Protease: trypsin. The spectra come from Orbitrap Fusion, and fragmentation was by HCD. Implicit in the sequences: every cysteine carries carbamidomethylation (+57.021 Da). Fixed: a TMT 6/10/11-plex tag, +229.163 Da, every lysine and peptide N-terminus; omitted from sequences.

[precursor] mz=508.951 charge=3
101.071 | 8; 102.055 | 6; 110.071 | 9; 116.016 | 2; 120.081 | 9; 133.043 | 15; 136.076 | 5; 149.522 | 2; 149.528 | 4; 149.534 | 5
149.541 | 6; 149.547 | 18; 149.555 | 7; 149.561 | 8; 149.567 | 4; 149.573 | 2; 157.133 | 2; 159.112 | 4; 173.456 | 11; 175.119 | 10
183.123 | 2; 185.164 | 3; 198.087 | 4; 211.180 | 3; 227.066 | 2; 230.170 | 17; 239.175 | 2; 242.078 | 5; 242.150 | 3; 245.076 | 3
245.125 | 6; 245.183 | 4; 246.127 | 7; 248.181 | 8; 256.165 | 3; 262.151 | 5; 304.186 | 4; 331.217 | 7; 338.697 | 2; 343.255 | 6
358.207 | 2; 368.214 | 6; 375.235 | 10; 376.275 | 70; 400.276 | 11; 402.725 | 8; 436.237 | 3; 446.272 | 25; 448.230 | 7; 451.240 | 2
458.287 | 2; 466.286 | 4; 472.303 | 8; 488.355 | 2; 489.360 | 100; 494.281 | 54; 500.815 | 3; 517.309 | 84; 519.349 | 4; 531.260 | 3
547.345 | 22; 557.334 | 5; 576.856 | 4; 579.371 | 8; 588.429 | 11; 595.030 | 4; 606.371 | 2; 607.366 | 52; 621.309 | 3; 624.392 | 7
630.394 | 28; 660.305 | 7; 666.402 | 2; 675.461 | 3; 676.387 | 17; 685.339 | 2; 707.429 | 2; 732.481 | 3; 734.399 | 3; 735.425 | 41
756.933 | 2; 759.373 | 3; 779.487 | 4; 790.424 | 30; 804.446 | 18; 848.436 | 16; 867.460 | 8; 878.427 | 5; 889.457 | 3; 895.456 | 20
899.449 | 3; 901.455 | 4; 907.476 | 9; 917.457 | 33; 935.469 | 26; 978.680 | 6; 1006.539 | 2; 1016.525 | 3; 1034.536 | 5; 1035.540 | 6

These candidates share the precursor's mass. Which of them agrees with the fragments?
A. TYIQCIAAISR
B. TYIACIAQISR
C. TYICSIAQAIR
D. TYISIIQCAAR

A, peptide TYIQCIAAISR. In terms of matched b and y ions, the counts are 12 for A, 6 for B, 4 for C and 4 for D.

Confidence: near certain
Peak labels:
imm. Q: 101.071
imm. C(cam): 133.043
imm. Y: 136.076
y1: 175.119
intact tag: 230.170
y2-NH3: 245.125
int. IAA: 256.165
y2: 262.151
b1: 331.217
y3-NH3: 358.207
y3: 375.235
y4: 446.272
a2: 466.286
b2: 494.281
y5: 517.309
a3: 579.371
b3: 607.366
y6: 630.394
a4: 707.429
b4: 735.425
y7: 790.424
a5: 867.460
b5-NH3: 878.427
b5: 895.456
y8-NH3: 901.455
Looks chimeric with: LGFEDGSVLK (3+, m/z 508.30): y1 376.275, b2 400.276, y2 489.360, b3 547.345, y3 588.429, y4 675.461, b4 676.387, y5 732.481, b6 848.436, b7 935.469, b8 1034.536